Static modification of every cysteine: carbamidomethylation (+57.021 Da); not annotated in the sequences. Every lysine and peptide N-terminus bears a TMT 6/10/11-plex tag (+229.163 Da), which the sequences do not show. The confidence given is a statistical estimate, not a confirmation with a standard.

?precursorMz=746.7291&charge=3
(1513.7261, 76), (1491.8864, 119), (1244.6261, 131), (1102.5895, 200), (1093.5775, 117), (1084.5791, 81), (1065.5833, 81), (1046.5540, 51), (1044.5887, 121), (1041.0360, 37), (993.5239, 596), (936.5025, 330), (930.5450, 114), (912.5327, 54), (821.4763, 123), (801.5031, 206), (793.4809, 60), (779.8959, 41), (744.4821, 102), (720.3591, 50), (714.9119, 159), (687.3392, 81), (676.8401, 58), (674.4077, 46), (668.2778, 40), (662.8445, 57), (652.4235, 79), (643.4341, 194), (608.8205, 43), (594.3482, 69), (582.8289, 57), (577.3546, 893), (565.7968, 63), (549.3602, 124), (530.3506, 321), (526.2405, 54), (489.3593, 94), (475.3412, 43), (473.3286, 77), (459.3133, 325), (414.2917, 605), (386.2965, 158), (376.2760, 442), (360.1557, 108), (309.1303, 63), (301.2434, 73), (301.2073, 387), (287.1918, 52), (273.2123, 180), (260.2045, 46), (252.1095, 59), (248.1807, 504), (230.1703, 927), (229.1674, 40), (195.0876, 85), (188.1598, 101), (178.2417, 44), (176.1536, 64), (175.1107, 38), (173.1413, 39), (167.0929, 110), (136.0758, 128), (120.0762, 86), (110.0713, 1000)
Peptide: AIYPFDGHNEGTLAM[Oxidation]K
Est. probability: 99%
Alternatives: none in contention
Chemical formula: C95[13C]8H158N22[15N]2O29S; Monoisotopic mass: 2237.1556 Da; Precursor error: +4.4 ppm; Matched intensity: 76%; Organism: Homo sapiens; Order not shown by the fragments: G11-L13, A14-M15
Interpreted peaks:
immonium H	110.0713
cleaved tag	230.1703
b3	577.3546
b2	414.2917
b7	993.5239
y1	376.2760
b1	301.2073
b6	936.5025
y2-CH4SO	459.3133
y3-CH4SO	530.3506
y6-CH4SO	801.5031
y4-CH4SO	643.4341
a1	273.2123
a2	386.2965
b9	1244.6261
immonium Y	136.0758
a3	549.3602
b5	821.4763
y8-CH4SO	1044.5887
y7-CH4SO	930.5450
GH-CO internal	167.0929
PFD internal	360.1557
y5-CH4SO	744.4821
GH internal	195.0876
b10++	687.3392
b12-H2O	1513.7261
y3	594.3482
b8++	565.7968
GHN internal	309.1303
a5	793.4809
HN internal	252.1095
b4	674.4077
PFDGHN internal	668.2778

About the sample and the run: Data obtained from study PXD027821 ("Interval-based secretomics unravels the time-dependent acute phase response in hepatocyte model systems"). Source organism: Homo sapiens. Sample details: material: secretome (cell culture supernatant). Cleaved with trypsin. What were the spectra measured on? Q Exactive.